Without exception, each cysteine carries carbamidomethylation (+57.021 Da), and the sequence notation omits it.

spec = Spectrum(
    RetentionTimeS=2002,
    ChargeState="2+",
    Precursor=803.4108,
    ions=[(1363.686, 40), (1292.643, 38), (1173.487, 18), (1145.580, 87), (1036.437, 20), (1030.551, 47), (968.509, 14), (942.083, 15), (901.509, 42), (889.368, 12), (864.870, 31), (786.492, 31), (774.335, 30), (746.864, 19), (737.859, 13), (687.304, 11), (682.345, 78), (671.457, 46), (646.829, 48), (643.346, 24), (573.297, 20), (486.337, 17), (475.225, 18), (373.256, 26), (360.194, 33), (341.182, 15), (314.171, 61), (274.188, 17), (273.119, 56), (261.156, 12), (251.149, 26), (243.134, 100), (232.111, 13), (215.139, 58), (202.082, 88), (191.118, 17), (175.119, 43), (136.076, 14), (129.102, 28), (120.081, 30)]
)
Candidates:
- LEAFDEDDGKIVVR, high, 99%
Modified residues: none
Molecular formula: C70H112N18O25
Backbone bonds with an ion: 11 of 13
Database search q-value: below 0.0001
Precursor neutral mass: 1604.807 Da
Residues the ladder does not order: G9-K10
Fragment matches: 175.119 -> y1, 274.188 -> y2, 373.256 -> y3, 486.337 -> y4, 671.457 -> y6, 901.509 -> y8, 1030.551 -> y9, 1145.580 -> y10, 573.297 -> y10(2+), 1292.643 -> y11, 646.829 -> y11(2+), 1363.686 -> y12, 682.345 -> y12(2+), 746.864 -> y13(2+), 243.134 -> b2, 314.171 -> b3, 737.859 -> y13-H2O(2+), 687.304 -> b6-H2O, 215.139 -> a2, 120.081 -> immonium F
Likely interfering peptide: SNALAQGEEHQLAMPGHTYHFDSPDDQGR, charge 4, m/z 802.86; its peaks: 202.082 -> b2, 273.119 -> b3, 475.225 -> y4, 774.335 -> y7, 889.368 -> y8, 1036.437 -> y9, 1173.487 -> y10

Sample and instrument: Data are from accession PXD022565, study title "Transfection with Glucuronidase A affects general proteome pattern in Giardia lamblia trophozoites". Sampled organism(s): Giardia duodenalis assemblage B. Experimental condition: strain: WBC6; material: trophozoites; genotype: wild type (untransfected); medium: modified TYI-S-33. The peptides come from proteins digested with trypsin. Run on Q Exactive HF, fragmented with HCD.